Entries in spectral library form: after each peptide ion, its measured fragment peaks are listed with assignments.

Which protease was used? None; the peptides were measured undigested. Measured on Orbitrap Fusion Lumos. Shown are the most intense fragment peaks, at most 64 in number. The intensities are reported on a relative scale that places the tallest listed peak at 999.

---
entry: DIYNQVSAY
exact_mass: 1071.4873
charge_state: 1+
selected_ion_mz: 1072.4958
mz_array: [101.070, 132.077, 136.075, 138.054, 149.037, 149.059, 178.151, 183.112, 200.139, 201.123, 204.086, 226.081, 228.133, 229.117, 233.090, 243.107, 250.117, 253.117, 255.169, 260.100, 261.085, 278.112, 280.127, 283.164, 295.139, 297.154, 323.169, 325.149, 342.175, 343.160, 347.159, 351.165, 358.134, 369.175, 376.163, 389.144, 392.180, 394.170, 406.170, 419.190, 423.150, 429.208, 440.177, 443.192, 460.218, 461.201, 471.218, 488.212, 504.170, 505.236, 506.223, 521.197, 523.248, 529.238, 530.220, 574.256, 589.258, 617.254, 634.280, 671.299, 688.324, 733.352, 798.033, 1015.361]
intensity_array: [130, 66, 999, 63, 74, 109, 67, 70, 91, 676, 75, 172, 145, 597, 100, 708, 136, 86, 93, 75, 121, 738, 114, 134, 278, 151, 75, 194, 259, 118, 82, 72, 72, 122, 88, 392, 441, 73, 826, 109, 80, 72, 72, 213, 108, 185, 71, 164, 123, 81, 327, 73, 179, 63, 86, 70, 105, 235, 438, 78, 99, 88, 65, 106]
annotation: ["imm Q", null, "imm Y", null, null, null, null, null, null, "a2", null, null, null, "b2", null, null, null, "y2", null, null, null, null, null, null, null, null, null, null, "internal NQV", null, null, null, null, null, null, null, "b3", null, "internal YNQ", null, null, "internal NQVS", null, null, null, null, null, "b4-H2O", null, "internal YNQV", "b4", null, null, null, null, null, null, "b5-NH3", "b5", null, null, "b6", null, null]
Assignment confidence: almost certain

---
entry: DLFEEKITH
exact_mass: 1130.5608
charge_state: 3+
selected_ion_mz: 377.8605
mz_array: [104.070, 110.071, 120.080, 122.081, 129.102, 130.065, 136.075, 138.091, 140.143, 141.102, 155.117, 156.076, 156.101, 166.086, 169.133, 178.153, 179.106, 183.112, 184.096, 185.164, 186.091, 197.117, 201.123, 203.101, 219.149, 221.153, 229.118, 233.164, 239.113, 239.127, 239.163, 249.122, 257.124, 271.143, 277.118, 341.149, 360.136, 360.201, 360.237, 360.686, 369.175, 369.691, 370.212, 371.229, 434.219, 454.265, 472.275, 479.259, 482.260, 498.301, 500.272, 515.279, 601.318, 609.333, 627.342, 684.295, 738.382, 748.388, 756.385, 903.454, 940.309, 983.539, 1007.696, 1022.458]
intensity_array: [208, 226, 860, 482, 251, 46, 31, 26, 36, 109, 32, 397, 79, 36, 26, 27, 41, 88, 38, 26, 36, 199, 999, 39, 26, 30, 31, 28, 81, 40, 49, 310, 324, 64, 130, 31, 33, 102, 42, 44, 31, 213, 110, 27, 27, 36, 39, 86, 51, 123, 35, 29, 42, 164, 260, 31, 55, 30, 190, 299, 26, 28, 27, 34]
annotation: [null, "imm H", "imm F", null, null, null, null, null, null, null, null, "y1", null, null, null, null, null, null, null, null, null, null, "a2", null, null, null, "b2", null, "y2-H2O", null, null, "internal FE-CO", "y2", null, "internal FE", null, null, null, null, null, null, "y6-H2O 2+", "y3", "internal EKI", null, null, "internal EKIT", null, null, "y4", "internal EEKI", null, null, "y5-H2O", "y5", null, "y6-H2O", null, "y6", "y7", null, null, null, null]
Assignment confidence: almost certain

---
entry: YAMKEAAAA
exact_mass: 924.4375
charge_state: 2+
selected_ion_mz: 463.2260
mz_array: [104.052, 110.071, 115.086, 122.081, 129.102, 132.101, 136.075, 140.118, 143.081, 155.117, 161.092, 207.112, 235.107, 260.142, 272.123, 329.180, 342.190, 343.160, 347.664, 357.175, 360.671, 366.146, 389.183, 400.217, 428.213, 442.209, 443.261, 455.277, 460.220, 471.254, 486.236, 503.262, 531.258, 557.274, 559.254, 560.302, 570.359, 574.299, 584.284, 602.294, 605.272, 623.284, 627.342, 630.290, 649.298, 673.331, 676.312, 691.342, 694.322, 707.417, 711.377, 711.445, 720.339, 724.445, 726.413, 737.364, 747.346, 762.378, 765.357, 767.487, 795.479, 797.448, 798.481, 836.391]
intensity_array: [29, 89, 46, 66, 431, 34, 999, 42, 49, 49, 311, 494, 290, 73, 51, 63, 92, 60, 33, 32, 31, 32, 35, 172, 39, 30, 33, 66, 133, 147, 35, 109, 306, 31, 29, 139, 89, 115, 32, 371, 59, 70, 33, 42, 44, 149, 31, 384, 286, 99, 56, 75, 55, 46, 43, 275, 49, 245, 883, 30, 35, 72, 270, 166]
annotation: ["imm M", null, null, null, null, null, "imm Y", null, "y2-H2O", null, "y2", "a2", "b2", "internal MK", "internal EAA", "internal KEA", null, "internal EAAA", "b6 2+", null, null, "b3", "internal MKE", "internal KEAA", null, null, null, null, "internal AMKE", null, null, null, null, null, null, "y6", null, null, null, null, "b5-H2O", "b5", null, null, null, "y7-H2O", "b6-H2O", "y7", "b6", null, null, null, null, null, null, "a7", "b7-H2O", "y8", "b7", null, null, null, null, "b8"]
Assignment confidence: almost certain